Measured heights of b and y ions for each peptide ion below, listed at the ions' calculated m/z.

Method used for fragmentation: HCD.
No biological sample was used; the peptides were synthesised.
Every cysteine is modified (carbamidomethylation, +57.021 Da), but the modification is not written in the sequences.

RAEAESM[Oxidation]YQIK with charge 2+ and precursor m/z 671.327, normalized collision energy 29
147.113 / 72 y1; 260.197 / 65 y2; 357.188 / 18 b3; 388.255 / 15 y3
396.171 / 13 b7²⁺; 428.225 / 7 b4; 477.703 / 25 b8²⁺; 541.732 / 32 b9²⁺
551.319 / 15 y4; 557.268 / 38 b5; 598.274 / 10 b10²⁺; 644.300 / 18 b6
785.386 / 12 y6; 791.335 / 97 b7; 954.399 / 59 b8; 985.466 / 7 y8
1082.457 / 100 b9; 1114.509 / 8 y9; 1185.546 / 5 y10; 1195.541 / 56 b10

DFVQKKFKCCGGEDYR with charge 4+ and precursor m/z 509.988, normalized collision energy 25
263.103 / 14 b2; 338.182 / 48 y2; 453.209 / 14 y3; 528.915 / 10 b13³⁺
559.261 / 10 y13³⁺; 567.257 / 52 b14³⁺; 592.284 / 100 y14³⁺; 639.273 / 5 y5
641.306 / 14 y15³⁺; 646.263 / 10 y10²⁺; 728.347 / 5 b12²⁺

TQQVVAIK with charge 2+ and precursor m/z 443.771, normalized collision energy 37
147.113 / 100 y1; 230.114 / 73 b2; 260.197 / 58 y2; 331.234 / 89 y3
358.172 / 18 b3; 430.302 / 64 y4; 457.241 / 7 b4; 529.371 / 29 y5
657.429 / 23 y6; 785.488 / 1 y7

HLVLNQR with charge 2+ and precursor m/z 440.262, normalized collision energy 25
175.119 / 3 y1; 251.150 / 58 b2; 303.178 / 6 y2; 350.219 / 8 b3
417.220 / 6 y3; 530.305 / 22 y4; 629.373 / 100 y5; 742.457 / 39 y6

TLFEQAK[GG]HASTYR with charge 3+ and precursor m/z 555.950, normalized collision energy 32
175.119 / 7 y1; 215.139 / 25 b2; 338.182 / 3 y2; 367.683 / 4 y6²⁺
439.230 / 4 y3; 488.752 / 6 y7²⁺; 524.270 / 12 y8²⁺; 526.262 / 18 y4
588.299 / 16 y9²⁺; 597.299 / 24 y5; 652.821 / 27 y10²⁺; 726.355 / 100 y11²⁺
734.358 / 39 y6; 782.897 / 4 y12²⁺; 976.496 / 14 y7; 1047.533 / 12 y8
1175.592 / 5 y9

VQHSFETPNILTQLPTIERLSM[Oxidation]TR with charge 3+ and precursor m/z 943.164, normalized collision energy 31
175.119 / 26 y1; 212.105 / 9 y3²⁺; 228.134 / 22 b2; 276.167 / 2 y2
365.193 / 93 b3; 452.225 / 37 b4; 463.722 / 2 b8²⁺; 577.285 / 7 b10²⁺
599.294 / 9 b5; 610.327 / 13 y10²⁺; 666.869 / 7 y11²⁺; 728.336 / 22 b6
779.419 / 2 y6; 781.422 / 11 y13²⁺; 829.384 / 17 b7; 837.964 / 11 y14²⁺
853.449 / 7 b15²⁺; 908.462 / 4 y7; 1000.054 / 100 y17²⁺; 1050.578 / 50 y18²⁺
1115.099 / 41 y19²⁺; 1153.564 / 7 b10; 1188.633 / 63 y20²⁺; 1219.646 / 4 y10
1232.149 / 76 y21²⁺; 1300.679 / 22 y22²⁺

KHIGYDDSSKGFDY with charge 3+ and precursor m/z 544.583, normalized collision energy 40
182.081 / 100 y1; 218.637 / 1 b4²⁺; 266.161 / 45 b2; 297.108 / 23 y2
300.169 / 3 b5²⁺; 357.682 / 9 b6²⁺; 379.245 / 32 b3; 415.196 / 5 b7²⁺
436.267 / 12 b4; 502.228 / 1 b9²⁺; 594.786 / 2 b11²⁺; 599.330 / 12 b5
629.293 / 12 y5; 714.357 / 7 b6; 716.325 / 15 y6; 725.833 / 1 b13²⁺
803.357 / 8 y7; 829.384 / 7 b7; 916.416 / 3 b8; 918.384 / 4 y8
1003.448 / 5 b9; 1033.411 / 2 y9

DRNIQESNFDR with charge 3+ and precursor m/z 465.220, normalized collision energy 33
175.119 / 48 y1; 250.135 / 1 b4²⁺; 272.135 / 13 b2; 290.146 / 19 y2
314.164 / 1 b5²⁺; 378.685 / 1 b6²⁺; 386.178 / 100 b3; 437.214 / 40 y3
499.262 / 77 b4; 551.257 / 45 y4; 627.321 / 41 b5; 638.289 / 70 y5
756.363 / 20 b6; 767.332 / 62 y6; 895.390 / 6 y7; 957.438 / 2 b8

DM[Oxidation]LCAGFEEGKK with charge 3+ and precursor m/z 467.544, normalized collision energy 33
147.113 / 100 y1; 166.618 / 2 y3²⁺; 231.140 / 2 y4²⁺; 263.070 / 60 b2
275.208 / 12 y2; 295.661 / 4 y5²⁺; 332.229 / 34 y3; 369.195 / 14 y6²⁺
376.154 / 19 b3; 397.706 / 12 y7²⁺; 433.224 / 14 y8²⁺; 461.272 / 56 y4
513.240 / 57 y9²⁺; 536.184 / 15 b4; 569.782 / 27 y10²⁺; 590.314 / 54 y5
664.243 / 8 b6; 737.383 / 18 y6; 794.404 / 36 y7; 865.441 / 34 y8
1025.472 / 8 y9

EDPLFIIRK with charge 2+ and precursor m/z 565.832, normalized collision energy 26
147.113 / 1 y1; 245.077 / 4 b2; 303.214 / 3 y2; 342.130 / 3 b3
416.298 / 6 y3; 443.797 / 100 y7²⁺; 455.214 / 3 b4; 501.311 / 6 y8²⁺
529.382 / 12 y4; 602.282 / 3 b5; 676.450 / 22 y5; 715.366 / 1 b6
789.535 / 5 y6; 886.587 / 11 y7; 984.551 / 1 b8

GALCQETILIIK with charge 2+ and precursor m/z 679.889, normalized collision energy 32
129.066 / 7 b2; 147.113 / 45 y1; 242.150 / 53 b3; 260.197 / 60 y2
373.281 / 36 y3; 402.181 / 21 b4; 479.303 / 2 y8²⁺; 486.365 / 42 y4
530.239 / 5 b5; 559.318 / 51 y9²⁺; 599.449 / 16 y5; 615.860 / 12 y10²⁺
659.282 / 3 b6; 700.497 / 45 y6; 760.329 / 1 b7; 829.539 / 84 y7
873.413 / 4 b8; 957.598 / 100 y8; 986.498 / 5 b9; 1099.582 / 4 b10
1117.629 / 65 y9; 1230.713 / 5 y10

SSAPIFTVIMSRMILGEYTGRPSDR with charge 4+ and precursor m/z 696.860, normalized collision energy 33
175.071 / 5 b2; 175.119 / 15 y1; 343.161 / 3 b4; 474.231 / 3 y4
476.236 / 9 y8²⁺; 569.268 / 4 y10²⁺; 579.962 / 3 y15³⁺; 623.642 / 3 y16³⁺
625.810 / 4 y11²⁺; 661.336 / 14 y17³⁺; 682.352 / 1 y12²⁺; 694.359 / 11 y18³⁺
728.042 / 32 y19³⁺; 771.069 / 4 b21³⁺; 777.065 / 100 y20³⁺; 814.759 / 25 y21³⁺
847.110 / 71 y22³⁺; 870.789 / 11 y23³⁺; 1078.050 / 4 b20²⁺; 1134.586 / 1 b11